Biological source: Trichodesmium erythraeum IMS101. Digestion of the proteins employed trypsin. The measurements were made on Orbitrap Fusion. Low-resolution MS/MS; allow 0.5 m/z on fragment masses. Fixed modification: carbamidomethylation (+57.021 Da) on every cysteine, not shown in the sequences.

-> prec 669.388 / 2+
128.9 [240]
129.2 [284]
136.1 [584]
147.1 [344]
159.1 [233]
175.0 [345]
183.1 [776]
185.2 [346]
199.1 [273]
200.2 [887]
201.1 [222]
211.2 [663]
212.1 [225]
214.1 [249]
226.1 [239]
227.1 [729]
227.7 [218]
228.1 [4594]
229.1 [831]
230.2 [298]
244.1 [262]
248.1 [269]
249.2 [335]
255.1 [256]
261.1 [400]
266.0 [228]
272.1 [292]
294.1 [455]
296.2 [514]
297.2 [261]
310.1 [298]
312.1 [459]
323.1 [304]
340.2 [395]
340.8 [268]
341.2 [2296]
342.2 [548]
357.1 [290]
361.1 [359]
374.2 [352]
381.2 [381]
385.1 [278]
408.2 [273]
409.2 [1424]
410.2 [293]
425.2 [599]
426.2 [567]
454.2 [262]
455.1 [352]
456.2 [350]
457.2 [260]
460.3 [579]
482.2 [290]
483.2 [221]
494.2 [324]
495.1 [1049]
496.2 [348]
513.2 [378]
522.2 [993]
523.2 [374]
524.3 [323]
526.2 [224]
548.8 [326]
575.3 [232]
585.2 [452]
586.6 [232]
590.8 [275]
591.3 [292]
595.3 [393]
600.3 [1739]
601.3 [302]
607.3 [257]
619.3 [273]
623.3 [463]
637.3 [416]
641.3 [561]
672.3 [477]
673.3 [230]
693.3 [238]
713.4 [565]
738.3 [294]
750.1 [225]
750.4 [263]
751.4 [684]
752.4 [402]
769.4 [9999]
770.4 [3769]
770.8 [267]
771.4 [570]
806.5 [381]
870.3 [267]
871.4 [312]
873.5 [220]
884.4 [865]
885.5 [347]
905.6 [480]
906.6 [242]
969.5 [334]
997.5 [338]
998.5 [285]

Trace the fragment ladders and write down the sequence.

The precursor ion (m/z 669.388, charge 2+) has a neutral mass of 1336.761 Da.

y ladder, starting at 19.018 for water plus a proton, read from the C-terminus:
y1 147.1: +128.1 = K/Q
y2 248.1: +101.0 = T
y4 460.3: +212.2 = a mass that would fit D + P, or L/I + V
y5 575.3: +115.0 = D
y6 672.3: +97.0 = P
y7 769.4: +97.1 = P
y8 884.4: +115.0 = D
y9 997.5: +113.1 = L/I
From the final y ion to the whole peptide (MH+): 340.3 = residues left unassigned

From the N-terminus, the b series, with one proton (1.007) as its origin:
b2 228.1: +227.1 = a mass that would fit A + R, or K/Q + V, or L/I + N
b3 341.2: +113.1 = L/I
b4 454.2: +113.0 = L/I

Partial sequence: <227.1>LLDPPD<212.2>T(K/Q). Mass does not tell L from I, so L stands for either.

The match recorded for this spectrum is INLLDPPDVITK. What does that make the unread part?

- IN: calculated 227.127, observed 227.1
- VI: calculated 212.152, observed 212.2
Peptide mass: 1336.760 Da (calculated).

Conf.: 0.99
Ion assignments: y7 769.4, b2 228.1, y7 M+1 770.4, b3 341.2, a2 200.2, y8 884.4, y7-H2O 751.4, y4 460.3, y6 672.3, y8 M+1 885.5, y1 147.1, y9 997.5, b3-H2O 323.1, y2 248.1, b4 454.2, y5 575.3, y6 M+1 673.3